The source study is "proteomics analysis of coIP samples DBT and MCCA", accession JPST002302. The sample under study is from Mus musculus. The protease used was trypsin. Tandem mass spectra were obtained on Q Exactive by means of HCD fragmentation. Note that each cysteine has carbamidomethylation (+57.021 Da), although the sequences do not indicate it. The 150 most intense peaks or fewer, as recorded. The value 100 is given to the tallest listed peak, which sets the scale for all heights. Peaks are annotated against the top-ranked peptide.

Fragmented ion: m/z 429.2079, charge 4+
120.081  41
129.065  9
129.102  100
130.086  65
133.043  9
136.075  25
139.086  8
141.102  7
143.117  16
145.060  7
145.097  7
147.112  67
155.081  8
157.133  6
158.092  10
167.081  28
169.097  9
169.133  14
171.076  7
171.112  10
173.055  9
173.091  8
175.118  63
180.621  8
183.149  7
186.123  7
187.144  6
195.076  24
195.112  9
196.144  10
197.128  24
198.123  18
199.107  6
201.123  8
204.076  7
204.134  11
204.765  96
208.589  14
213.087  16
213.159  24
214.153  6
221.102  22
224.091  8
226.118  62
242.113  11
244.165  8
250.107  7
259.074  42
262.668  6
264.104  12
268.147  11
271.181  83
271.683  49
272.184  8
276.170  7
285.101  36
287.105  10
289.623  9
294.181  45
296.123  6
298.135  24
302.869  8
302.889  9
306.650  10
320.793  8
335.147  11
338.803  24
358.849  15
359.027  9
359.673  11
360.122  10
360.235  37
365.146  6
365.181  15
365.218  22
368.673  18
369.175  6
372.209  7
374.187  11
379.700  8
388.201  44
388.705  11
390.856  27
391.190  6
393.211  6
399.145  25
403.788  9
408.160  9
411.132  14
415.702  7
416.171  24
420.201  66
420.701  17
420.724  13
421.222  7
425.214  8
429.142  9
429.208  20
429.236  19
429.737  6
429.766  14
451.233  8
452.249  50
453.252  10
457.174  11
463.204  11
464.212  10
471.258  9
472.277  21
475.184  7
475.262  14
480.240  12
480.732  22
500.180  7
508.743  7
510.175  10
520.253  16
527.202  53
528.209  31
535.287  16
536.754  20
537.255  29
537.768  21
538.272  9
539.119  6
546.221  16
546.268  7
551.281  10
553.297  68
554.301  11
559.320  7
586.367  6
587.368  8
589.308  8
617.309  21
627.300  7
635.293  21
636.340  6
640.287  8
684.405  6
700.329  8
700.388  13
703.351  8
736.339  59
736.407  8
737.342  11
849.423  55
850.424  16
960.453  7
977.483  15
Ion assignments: 133.043 is C(cam) immonium, 158.092 is y1-17, 175.118 is y1, 180.621 is y3^2, 221.102 is b2-64, 264.104 is b4^2, 285.101 is b2, 335.147 is b3-64, 358.849 is y9^3, 360.235 is y3, 368.673 is y6^2, 369.175 is y6^2+i, 399.145 is b3, 425.214 is y7^2, 429.208 is p^4, 463.204 is b4-64, 475.262 is y4, 480.240 is y8-18^2, 510.175 is b4-17, 527.202 is b4, 528.209 is b4+i, 537.768 is y9^2, 538.272 is y9^2+i, 635.293 is y5, 640.287 is b5, 736.339 is y6, 737.342 is y6+i, 849.423 is y7, 850.424 is y7+i, 977.483 is y8
ID: M[+15.9949]HNQIPQITCDGKR, 0.99
Precursor mass error: -3.6 ppm
Cleavages seen: 11 of 13
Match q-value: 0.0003
Protein's organism: Mus musculus
Precursor neutral mass: 1712.802 Da
Order taken from the database: M1-H2, G12-K13